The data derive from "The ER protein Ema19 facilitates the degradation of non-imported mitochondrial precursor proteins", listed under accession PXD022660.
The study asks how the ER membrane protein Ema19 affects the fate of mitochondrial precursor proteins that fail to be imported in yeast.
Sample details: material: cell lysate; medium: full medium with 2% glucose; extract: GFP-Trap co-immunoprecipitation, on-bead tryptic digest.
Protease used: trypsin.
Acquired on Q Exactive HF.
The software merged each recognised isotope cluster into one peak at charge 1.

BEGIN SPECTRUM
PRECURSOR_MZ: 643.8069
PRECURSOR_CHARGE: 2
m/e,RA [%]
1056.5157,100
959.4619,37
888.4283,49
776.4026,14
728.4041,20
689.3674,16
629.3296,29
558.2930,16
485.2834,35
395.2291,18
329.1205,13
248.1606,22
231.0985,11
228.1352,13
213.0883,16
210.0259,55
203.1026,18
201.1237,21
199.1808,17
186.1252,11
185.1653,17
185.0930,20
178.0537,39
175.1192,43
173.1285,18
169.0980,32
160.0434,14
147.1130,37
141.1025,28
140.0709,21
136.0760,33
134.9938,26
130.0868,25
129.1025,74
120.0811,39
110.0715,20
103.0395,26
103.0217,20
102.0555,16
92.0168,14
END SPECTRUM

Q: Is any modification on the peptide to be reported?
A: Yes, modified as follows: carbamidomethylation on C5.

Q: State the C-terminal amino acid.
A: K, lysine.

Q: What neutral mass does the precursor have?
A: From (m/z − 1.00728) × 2 we get 1285.599 Da.

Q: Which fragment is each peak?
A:
y1 +K: 147.11
y2 +T: 248.16
y3 +F: 395.23
y4 +Y: 558.29
y5 +A: 629.33
y6 +V: 728.40
y7 +C(+57.02): 888.43
y8 +A: 959.46
y9 +P: 1056.52
b2 +ET: 231.10
y1-H2O: 129.10
y1-NH3: 130.09
b2-H2O: 213.09
a1: 102.06
a2: 203.10
int. PA-CO: 141.10
int. PA: 169.10
Imm-F: 120.08
Imm-Y: 136.08

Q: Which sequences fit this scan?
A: ETPAC(+57.02)VAYFTK - very high, 99%

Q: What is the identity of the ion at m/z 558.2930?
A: The peak at m/z 558.2930 comes from y4, that is, the last 4 residues (YFTK), charge 1+.

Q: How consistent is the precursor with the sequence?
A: Since the calculated m/z is 643.8079, the error works out to -1.6 ppm.

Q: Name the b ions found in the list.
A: b2.